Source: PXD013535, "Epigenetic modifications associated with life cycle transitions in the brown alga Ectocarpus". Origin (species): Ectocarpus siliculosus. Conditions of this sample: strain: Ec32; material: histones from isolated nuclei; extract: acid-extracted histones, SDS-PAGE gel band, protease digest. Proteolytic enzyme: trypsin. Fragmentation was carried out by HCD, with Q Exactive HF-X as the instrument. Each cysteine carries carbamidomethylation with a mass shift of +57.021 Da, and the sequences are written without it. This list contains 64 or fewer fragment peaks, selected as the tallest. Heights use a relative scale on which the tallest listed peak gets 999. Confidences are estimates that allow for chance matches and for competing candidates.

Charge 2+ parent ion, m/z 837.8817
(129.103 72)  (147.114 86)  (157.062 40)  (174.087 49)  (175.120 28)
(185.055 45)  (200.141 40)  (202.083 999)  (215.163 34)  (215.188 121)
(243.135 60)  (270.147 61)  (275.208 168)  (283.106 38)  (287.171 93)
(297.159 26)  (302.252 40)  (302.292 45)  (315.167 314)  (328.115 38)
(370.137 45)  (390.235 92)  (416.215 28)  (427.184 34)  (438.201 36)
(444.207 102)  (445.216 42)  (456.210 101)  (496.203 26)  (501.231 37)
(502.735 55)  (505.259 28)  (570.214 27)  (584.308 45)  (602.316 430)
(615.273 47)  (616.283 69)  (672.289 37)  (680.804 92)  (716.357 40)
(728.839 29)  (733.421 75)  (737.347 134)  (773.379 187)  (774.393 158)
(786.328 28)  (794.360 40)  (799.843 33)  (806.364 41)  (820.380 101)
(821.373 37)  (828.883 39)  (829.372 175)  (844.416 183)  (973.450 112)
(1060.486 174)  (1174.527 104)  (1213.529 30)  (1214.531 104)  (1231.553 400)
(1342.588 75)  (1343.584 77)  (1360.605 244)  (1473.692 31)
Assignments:
147.114  y1
275.208  y2
390.235  y3
505.259  y4
602.316  y5
716.357  y6
773.379  y7
844.416  y8
973.450  y9
1060.486  y10
1174.527  y11
1231.553  y12
616.283  y12++
1360.605  y13
680.804  y13++
1473.692  y14
737.347  y14++
794.360  y15++
202.083  b2
315.167  b3
444.207  b4
501.231  b5
615.273  b6
129.103  y1-H2O
584.308  y5-H2O
1213.529  y12-H2O
1214.531  y12-NH3
1342.588  y13-H2O
1343.584  y13-NH3
672.289  y13-NH3++
728.839  y14-NH3++
185.055  b2-NH3
297.159  b3-H2O
427.184  b4-NH3
174.087  a2
287.171  a3
416.215  a4
828.883  prec-H2O++
829.372  prec-NH3++
243.135  internal IE
328.115  internal PDD
456.210  internal PDDK
Assignment: SNIEGNSEAGNPDDKK
Estimated probability: 99%
Modified residues: none; Explained intensity: 82%; Bond coverage: 15 of 15; Protein's organism: Ectocarpus siliculosus; Peptide ends: one end was not made by the enzyme; Order not shown by the fragments: none